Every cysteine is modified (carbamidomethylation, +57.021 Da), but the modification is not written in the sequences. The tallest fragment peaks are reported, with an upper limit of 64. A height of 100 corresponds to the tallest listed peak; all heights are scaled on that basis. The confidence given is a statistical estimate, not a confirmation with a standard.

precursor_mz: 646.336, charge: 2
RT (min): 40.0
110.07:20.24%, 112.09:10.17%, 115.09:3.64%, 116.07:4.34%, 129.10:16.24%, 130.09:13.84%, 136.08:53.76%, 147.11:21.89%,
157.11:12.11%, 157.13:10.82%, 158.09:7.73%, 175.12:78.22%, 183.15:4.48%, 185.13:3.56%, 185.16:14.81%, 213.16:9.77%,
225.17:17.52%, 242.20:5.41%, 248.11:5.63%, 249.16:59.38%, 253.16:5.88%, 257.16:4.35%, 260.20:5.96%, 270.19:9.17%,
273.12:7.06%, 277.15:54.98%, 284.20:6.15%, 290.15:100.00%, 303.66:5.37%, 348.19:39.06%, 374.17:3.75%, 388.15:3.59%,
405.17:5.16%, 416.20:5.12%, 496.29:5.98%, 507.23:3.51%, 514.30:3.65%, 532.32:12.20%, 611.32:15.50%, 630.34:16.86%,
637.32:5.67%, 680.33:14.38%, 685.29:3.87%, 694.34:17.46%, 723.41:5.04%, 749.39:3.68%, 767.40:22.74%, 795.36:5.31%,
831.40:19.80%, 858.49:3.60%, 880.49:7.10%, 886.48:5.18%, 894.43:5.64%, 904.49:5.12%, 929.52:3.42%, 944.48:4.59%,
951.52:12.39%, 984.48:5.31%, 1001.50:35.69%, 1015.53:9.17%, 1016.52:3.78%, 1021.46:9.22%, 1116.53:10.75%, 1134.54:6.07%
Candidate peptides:
1. YLAIHGM[+15.9949]ETLK [99%]
PTMs: oxidation on M7 | Chemical formula: C58H94N14O17S | Calculated monoisotopic mass: 1290.6642 Da | Matched intensity: 45% | Bond coverage: 7 of 10 | Species: Homo sapiens
Marked peaks: 110.07 is imm H; 129.10 is y1-H2O; 130.09 is y1-NH3; 136.08 is imm Y; 147.11 is y1; 249.16 is a2; 260.20 is y2; 277.15 is b2; 348.19 is b3; 416.20 is y7++; 630.34 is y6-CH4SO; 637.32 is y5; 694.34 is y6; 767.40 is y7-CH4SO; 831.40 is y7; 880.49 is y8-CH4SO; 944.48 is y8; 951.52 is y9-CH4SO; 1015.53 is y9

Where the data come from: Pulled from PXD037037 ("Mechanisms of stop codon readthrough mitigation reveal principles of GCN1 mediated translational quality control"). Species in the dataset: Caenorhabditis elegans and Homo sapiens. Proteins were subjected to digestion with trypsin. The measurements used Q Exactive HF as the mass spectrometer and HCD for fragmentation.